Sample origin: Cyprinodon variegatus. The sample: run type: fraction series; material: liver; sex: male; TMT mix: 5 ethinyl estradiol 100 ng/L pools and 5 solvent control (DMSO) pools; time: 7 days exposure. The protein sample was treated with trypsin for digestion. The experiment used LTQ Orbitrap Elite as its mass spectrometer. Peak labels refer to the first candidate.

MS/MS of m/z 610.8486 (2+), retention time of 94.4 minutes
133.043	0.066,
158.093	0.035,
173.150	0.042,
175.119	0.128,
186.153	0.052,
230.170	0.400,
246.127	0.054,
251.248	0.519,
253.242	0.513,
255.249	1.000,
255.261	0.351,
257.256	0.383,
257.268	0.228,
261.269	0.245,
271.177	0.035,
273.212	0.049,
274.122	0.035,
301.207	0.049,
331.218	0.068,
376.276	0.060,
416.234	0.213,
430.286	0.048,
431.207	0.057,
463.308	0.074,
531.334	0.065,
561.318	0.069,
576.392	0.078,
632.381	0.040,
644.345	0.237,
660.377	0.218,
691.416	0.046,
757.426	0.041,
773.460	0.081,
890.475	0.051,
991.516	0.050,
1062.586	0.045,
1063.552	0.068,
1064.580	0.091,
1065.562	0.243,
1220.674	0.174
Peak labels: y1 +R (175.12), y4 +LC(+57.02)L (561.32), y7 +VTE (890.48), b1 +(+229.16)-T (331.22), b2 +V (430.29), b3 +T (531.33), b4 +E (660.38), b5 +L (773.46), y1-NH3 (158.09), y2-NH3 (271.18), y3-NH3 (431.21), a4 (632.38), Imm-C(cam) (133.04), cleaved tag (230.17)
Candidate peptides:
1. (+229.16)-TVTELC(+57.02)LR: fairly high, 90%
Modifications: a TMT 6/10/11-plex tag on the N-terminus and carbamidomethylation on C6
Precursor error: +2.4 ppm
Share of listed intensity explained: 22%
Bonds covered: 6 of 7
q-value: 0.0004
Protein match: allantoinase (A0A3Q2G0D7)
Taxon: Cyprinodon variegatus
Observed mass: 1219.683 Da